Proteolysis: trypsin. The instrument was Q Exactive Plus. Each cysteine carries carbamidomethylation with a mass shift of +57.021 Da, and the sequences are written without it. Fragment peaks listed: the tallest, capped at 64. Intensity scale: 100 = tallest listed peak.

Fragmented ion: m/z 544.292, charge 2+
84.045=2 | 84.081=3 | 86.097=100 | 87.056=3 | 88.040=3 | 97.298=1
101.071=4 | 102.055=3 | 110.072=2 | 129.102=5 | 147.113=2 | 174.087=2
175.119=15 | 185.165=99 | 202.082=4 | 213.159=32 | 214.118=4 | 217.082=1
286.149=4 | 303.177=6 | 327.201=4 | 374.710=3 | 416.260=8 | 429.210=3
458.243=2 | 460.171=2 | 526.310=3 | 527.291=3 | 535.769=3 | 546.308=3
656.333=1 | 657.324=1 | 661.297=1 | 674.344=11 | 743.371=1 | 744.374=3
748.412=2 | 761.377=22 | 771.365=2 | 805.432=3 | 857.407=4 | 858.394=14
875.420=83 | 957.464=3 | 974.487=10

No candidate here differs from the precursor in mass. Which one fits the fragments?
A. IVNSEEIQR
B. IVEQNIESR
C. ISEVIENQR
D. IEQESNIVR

A. Count of matched b and y ions: 9 for A, 4 for B, 3 for C and 2 for D.

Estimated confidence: firm
Interpreted peaks: E-H2O immonium 84.045, L/I immonium 86.097, N immonium 87.056, Q immonium 101.071, E immonium 102.055, internal NS-CO 174.087, y1 175.119, a2 185.165, internal NS 202.082, b2 213.159, internal VN 214.118, internal SE 217.082, y2-NH3 286.149, y2 303.177, b3 327.201, y3 416.260, y7-H2O(2+) 429.210, y4-H2O 527.291, y5-H2O 656.333, y5-NH3 657.324, y5 674.344, y6-H2O 743.371, y6 761.377, y7-H2O 857.407, y7-NH3 858.394, y7 875.420, y8-NH3 957.464, y8 974.487